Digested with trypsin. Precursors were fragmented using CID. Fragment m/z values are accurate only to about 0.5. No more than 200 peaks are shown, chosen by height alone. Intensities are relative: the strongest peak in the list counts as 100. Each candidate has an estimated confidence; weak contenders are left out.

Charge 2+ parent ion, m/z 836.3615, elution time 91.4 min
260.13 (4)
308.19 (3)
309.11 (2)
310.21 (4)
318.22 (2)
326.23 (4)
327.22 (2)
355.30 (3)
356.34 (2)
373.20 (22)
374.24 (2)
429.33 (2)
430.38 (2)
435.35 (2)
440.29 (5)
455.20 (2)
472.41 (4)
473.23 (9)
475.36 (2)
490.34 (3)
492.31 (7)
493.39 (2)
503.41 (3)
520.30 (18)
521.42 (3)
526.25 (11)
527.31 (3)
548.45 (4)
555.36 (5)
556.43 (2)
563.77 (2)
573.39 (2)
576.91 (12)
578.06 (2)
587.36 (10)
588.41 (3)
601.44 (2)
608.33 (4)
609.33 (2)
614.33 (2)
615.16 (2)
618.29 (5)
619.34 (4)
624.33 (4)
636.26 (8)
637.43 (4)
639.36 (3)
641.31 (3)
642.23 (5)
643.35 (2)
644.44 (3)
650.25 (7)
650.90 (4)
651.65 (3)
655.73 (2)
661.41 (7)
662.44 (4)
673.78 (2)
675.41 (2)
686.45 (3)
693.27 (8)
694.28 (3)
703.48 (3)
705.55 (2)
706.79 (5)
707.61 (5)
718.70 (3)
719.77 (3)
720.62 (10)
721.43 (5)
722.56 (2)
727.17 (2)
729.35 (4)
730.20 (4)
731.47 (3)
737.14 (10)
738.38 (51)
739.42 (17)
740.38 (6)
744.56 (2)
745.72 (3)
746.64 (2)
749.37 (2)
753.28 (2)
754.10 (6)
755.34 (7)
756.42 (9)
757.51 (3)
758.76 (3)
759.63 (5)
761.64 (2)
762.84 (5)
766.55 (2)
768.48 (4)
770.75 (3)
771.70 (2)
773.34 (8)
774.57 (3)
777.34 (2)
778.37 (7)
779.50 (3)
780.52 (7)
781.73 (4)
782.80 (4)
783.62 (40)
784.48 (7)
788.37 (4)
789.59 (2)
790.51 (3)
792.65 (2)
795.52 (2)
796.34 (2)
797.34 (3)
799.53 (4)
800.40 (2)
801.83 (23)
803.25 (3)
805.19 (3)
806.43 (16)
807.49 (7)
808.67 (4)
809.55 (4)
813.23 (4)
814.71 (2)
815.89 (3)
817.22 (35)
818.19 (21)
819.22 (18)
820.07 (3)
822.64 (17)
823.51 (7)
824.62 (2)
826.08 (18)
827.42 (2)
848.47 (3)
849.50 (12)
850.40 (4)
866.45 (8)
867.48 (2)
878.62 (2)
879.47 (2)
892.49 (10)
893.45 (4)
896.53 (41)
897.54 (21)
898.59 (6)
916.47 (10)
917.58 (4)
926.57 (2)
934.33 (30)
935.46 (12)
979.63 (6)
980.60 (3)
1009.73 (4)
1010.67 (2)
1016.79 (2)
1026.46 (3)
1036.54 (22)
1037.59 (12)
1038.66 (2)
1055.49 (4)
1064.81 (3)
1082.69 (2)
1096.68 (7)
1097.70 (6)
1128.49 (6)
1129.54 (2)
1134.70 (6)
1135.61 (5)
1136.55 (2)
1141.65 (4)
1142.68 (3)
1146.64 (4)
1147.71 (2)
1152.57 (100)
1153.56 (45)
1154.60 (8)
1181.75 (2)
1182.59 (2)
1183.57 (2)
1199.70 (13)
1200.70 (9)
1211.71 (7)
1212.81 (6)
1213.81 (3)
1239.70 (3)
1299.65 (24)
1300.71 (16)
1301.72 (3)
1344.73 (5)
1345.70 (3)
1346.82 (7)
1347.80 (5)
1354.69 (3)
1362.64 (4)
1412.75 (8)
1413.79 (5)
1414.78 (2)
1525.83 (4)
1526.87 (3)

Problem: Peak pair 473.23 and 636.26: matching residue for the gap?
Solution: With a residue mass of 163.06, tyrosine (Y) matches the gap of 163.03.

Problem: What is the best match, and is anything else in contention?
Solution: (fo)-HC(cam)FYGLQPDSEYK
Probability: 85%

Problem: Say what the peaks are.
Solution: 308.19 b2-H2O, 310.21 y2, 326.23 b2, 455.20 b3-H2O, 473.23 b3, 526.25 y4, 527.31 y4 iso1, 618.29 b4-H2O, 636.26 b4, 637.43 b4 iso1, 641.31 y5, 693.27 b5, 694.28 b5 iso1, 738.38 y6, 739.42 y6 iso1, 788.37 b6-H2O, 806.43 b6, 807.49 b6 iso1, 848.47 y7-H2O, 849.50 y7-NH3, 850.40 y7-NH3 iso1, 866.45 y7, 867.48 y7 iso1, 916.47 b7-H2O, 917.58 b7-H2O iso1, 934.33 b7, 935.46 b7 iso1, 1036.54 y9, 1037.59 y9 iso1, 1128.49 b9-H2O, 1146.64 b9, 1147.71 b9 iso1, 1199.70 y10, 1200.70 y10 iso1, 1362.64 b11

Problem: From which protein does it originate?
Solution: Collagen alpha-1(XIV) chain (COL14A1, Q05707), residues 972 to 984.

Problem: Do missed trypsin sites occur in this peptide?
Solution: No site was missed.

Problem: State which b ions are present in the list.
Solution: b2, b3, b4, b5, b6, b7, b9 and b11.

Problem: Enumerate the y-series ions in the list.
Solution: y2, y4, y5, y6, y7, y9 and y10.